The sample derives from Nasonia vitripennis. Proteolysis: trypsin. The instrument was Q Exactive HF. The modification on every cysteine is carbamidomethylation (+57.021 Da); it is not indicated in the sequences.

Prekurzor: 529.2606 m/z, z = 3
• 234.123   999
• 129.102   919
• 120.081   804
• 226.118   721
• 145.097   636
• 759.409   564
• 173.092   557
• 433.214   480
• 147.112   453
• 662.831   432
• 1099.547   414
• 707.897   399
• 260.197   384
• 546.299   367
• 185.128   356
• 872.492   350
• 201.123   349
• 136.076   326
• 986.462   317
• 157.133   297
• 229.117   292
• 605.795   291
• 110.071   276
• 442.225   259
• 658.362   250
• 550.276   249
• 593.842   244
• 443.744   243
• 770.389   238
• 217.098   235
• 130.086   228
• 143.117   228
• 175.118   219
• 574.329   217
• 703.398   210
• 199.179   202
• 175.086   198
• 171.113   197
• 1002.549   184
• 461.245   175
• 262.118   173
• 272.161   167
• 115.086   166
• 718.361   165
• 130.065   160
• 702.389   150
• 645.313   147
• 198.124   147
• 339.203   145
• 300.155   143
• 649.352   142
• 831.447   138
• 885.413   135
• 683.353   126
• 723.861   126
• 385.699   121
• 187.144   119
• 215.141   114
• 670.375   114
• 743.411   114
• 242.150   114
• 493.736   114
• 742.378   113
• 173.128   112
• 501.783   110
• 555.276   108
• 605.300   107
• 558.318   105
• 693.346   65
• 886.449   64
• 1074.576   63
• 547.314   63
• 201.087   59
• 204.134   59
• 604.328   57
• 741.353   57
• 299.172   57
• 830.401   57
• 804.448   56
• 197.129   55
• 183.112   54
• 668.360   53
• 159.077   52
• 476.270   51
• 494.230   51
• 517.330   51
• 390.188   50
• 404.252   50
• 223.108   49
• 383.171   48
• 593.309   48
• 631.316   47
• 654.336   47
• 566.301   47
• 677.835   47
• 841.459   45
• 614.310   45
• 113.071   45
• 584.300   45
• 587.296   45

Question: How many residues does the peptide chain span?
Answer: It contains 14 residues.

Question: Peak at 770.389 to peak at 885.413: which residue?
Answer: The gap equals 115.024 and corresponds to aspartate (D), which has a residue mass of 115.027.

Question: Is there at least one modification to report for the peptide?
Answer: No modifications to list.

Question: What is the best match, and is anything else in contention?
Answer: NFPQLTDSHIGNSR
Match confidence: 0.99

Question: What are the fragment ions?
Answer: 110.071 (Imm-H), 120.081 (Imm-F), 175.118 (y1), 234.123 (a2), 262.118 (b2), 339.203 (int PQL), 385.699 (y7(2+)), 433.214 (y4), 442.225 (y12(3+)), 493.736 (y9(2+)), 546.299 (y5), 550.276 (y10(2+)), 555.276 (int PQLTD), 605.300 (y11-H2O(2+)), 605.795 (b11(2+)), 614.310 (y11(2+)), 662.831 (y12(2+)), 683.353 (y6), 770.389 (y7), 885.413 (y8), 986.462 (y9), 1099.547 (y10)